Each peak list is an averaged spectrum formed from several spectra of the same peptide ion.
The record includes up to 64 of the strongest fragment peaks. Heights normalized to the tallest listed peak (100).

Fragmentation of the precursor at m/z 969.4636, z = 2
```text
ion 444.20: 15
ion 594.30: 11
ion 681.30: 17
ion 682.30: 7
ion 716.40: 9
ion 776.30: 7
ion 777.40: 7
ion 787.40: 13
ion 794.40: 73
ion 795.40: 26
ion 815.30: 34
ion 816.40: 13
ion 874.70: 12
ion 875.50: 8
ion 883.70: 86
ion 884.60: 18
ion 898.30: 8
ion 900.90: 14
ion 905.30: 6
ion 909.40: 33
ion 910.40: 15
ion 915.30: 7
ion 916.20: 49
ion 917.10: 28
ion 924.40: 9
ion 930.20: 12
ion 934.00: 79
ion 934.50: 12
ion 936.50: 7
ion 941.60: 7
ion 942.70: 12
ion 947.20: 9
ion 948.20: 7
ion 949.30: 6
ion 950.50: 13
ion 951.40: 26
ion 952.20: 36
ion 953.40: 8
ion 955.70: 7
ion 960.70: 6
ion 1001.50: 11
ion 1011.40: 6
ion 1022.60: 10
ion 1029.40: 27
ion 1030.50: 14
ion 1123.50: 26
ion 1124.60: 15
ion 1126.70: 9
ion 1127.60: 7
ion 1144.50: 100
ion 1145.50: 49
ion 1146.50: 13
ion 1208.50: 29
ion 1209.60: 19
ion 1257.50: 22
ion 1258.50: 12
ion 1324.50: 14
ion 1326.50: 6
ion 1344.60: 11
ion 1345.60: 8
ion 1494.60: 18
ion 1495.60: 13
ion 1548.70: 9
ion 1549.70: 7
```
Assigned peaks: 594.30 (y5), 681.30 (y6 +S), 794.40 (y7 +L), 909.40 (y8 +D), 1022.60 (y9 +I), 1123.50 (y10 +T), 1494.60 (y15), 883.70 (y17^2+ +RD), 444.20 (b4), 815.30 (b9), 916.20 (b10 +T), 1029.40 (b11 +I), 1144.50 (b12 +D), 1257.50 (b13 +L), 1344.60 (b14 +S), 1548.70 (b16 +GF), 776.30 (y7-H2O), 898.30 (b10-H2O), 1011.40 (b11-H2O), 1326.50 (b14-H2O), 682.30 (y6 iso1), 795.40 (y7 iso1), 816.40 (b9 iso1), 910.40 (y8 iso1), 917.10 (b10 iso1), 1030.50 (b11 iso1), 1124.60 (y10 iso1), 1145.50 (b12 iso1), 1258.50 (b13 iso1), 1345.60 (b14 iso1), 1495.60 (y15 iso1), 1549.70 (b16 iso1)
Best hit: GDRDGGSAVTIDLSGFNEK (near certain, 99%)
Mods: none | Chemical formula: C80H128N24O32 | Calculated monoisotopic mass: 1936.9126 Da | Explained intensity: 63% | Backbone bonds with an ion: 9 of 18

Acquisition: The sample material stems from Rattus norvegicus. Fragmentation was done with CID. Fragments were measured at unit resolution, so match them within 0.5 m/z.